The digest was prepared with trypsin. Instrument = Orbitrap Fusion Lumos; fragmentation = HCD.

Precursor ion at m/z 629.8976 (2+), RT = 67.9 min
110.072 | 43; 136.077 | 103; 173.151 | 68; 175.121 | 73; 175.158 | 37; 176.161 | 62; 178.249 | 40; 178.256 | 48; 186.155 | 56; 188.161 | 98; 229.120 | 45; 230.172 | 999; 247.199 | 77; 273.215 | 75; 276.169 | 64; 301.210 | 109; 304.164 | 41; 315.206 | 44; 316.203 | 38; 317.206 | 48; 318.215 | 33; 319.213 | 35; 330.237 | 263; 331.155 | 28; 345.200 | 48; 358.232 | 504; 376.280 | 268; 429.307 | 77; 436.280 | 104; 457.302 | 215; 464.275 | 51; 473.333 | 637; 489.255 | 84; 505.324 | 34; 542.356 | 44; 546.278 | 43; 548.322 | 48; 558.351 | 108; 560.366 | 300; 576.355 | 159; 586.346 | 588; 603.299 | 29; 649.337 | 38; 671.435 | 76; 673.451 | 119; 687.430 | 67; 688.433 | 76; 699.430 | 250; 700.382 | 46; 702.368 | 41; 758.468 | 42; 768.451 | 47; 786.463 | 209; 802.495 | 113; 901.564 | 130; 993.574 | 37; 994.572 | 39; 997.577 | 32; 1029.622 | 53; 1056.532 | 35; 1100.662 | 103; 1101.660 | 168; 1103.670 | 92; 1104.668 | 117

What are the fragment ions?
229.120 VE internal, 230.172 intact tag, 330.237 a1, 358.232 b1, 376.280 y1, 429.307 a2, 457.302 b2, 473.333 y2, 542.356 y3-H2O, 558.351 a3, 560.366 y3, 586.346 b3, 671.435 a4, 673.451 y4, 699.430 b4, 758.468 a5, 768.451 b5-H2O, 786.463 b5, 802.495 y5, 901.564 y6

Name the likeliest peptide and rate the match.
[TMT6plex]-QVEISPK[TMT6plex], 99%

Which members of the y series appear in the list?
y1, y2, y3, y4, y5 and y6.

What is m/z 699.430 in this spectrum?
Ion b4 is the peak at m/z 699.430: the first 4 residues (QVEI), charge 1+.

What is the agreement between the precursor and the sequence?
Calculated m/z: 629.8922; error: +8.6 ppm.

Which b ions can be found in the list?
b1, b2, b3, b4 and b5.